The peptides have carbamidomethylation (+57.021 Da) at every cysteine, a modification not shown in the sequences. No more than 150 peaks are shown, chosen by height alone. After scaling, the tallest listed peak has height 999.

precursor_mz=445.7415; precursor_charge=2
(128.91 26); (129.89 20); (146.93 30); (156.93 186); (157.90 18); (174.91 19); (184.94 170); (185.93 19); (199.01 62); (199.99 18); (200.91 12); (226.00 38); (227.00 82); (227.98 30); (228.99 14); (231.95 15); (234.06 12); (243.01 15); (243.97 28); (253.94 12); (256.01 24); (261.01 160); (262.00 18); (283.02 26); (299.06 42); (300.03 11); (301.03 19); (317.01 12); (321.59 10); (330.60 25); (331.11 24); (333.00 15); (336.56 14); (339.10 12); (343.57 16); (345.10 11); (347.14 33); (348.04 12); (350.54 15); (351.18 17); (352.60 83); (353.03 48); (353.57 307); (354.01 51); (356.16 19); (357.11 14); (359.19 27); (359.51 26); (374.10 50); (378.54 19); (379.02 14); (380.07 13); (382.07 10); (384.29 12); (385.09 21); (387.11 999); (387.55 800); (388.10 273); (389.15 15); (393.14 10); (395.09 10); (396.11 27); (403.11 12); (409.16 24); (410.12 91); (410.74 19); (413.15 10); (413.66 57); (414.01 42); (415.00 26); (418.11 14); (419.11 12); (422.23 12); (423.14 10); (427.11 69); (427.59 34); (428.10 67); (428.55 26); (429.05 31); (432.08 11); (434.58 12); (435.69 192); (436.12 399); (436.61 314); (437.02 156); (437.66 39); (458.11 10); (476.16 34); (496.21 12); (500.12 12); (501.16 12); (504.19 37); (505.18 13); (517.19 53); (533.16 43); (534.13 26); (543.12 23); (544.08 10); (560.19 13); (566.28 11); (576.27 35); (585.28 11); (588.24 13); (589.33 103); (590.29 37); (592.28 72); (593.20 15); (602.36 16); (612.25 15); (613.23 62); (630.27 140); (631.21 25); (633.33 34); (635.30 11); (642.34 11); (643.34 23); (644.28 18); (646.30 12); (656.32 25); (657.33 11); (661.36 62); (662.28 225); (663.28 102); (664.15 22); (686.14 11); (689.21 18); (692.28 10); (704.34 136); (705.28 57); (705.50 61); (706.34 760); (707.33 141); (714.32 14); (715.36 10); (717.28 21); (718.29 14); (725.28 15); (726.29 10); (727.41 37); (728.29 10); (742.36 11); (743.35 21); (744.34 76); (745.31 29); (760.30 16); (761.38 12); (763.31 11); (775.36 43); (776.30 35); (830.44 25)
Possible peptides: {"ALNM[Oxidation]AINK": "confident"}
Monoisotopic mass: 889.4691 Da
Error: -0.8 ppm
Backbone bonds with an ion: 6 of 7
Neutral mass: 889.468 Da
Order taken from the database: M4-A5
Fragment annotation: y2 = 261.01 | b3 = 299.06 | y6++ = 353.57 | y3 = 374.10 | y7++ = 410.12 | precursor-H2O++ = 436.61 | b5 = 517.19 | y5 = 592.28 | y5 isotope = 593.20 | b6-NH3 = 613.23 | b6 = 630.27 | b6 isotope = 631.21 | y6 = 706.34 | y6 isotope = 707.33 | b7 = 744.34 | b7 isotope = 745.31

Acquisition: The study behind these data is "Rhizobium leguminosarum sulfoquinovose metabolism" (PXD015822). The sample analysed here came from Rhizobium cf. leguminosarum. The study examines how Rhizobium leguminosarum metabolises sulfoquinovose by comparing whole-cell proteomes of cultures grown with and without sulfoquinovose. Five biological replicates per growth condition were analysed by label-free quantification. Sample conditions: material: whole cell lysate; treatment: sulfoquinovose. Protease used: trypsin. Recorded with CID fragmentation (instrument: LTQ Orbitrap Elite). Fragments were measured at unit resolution, so match them within 0.5 m/z.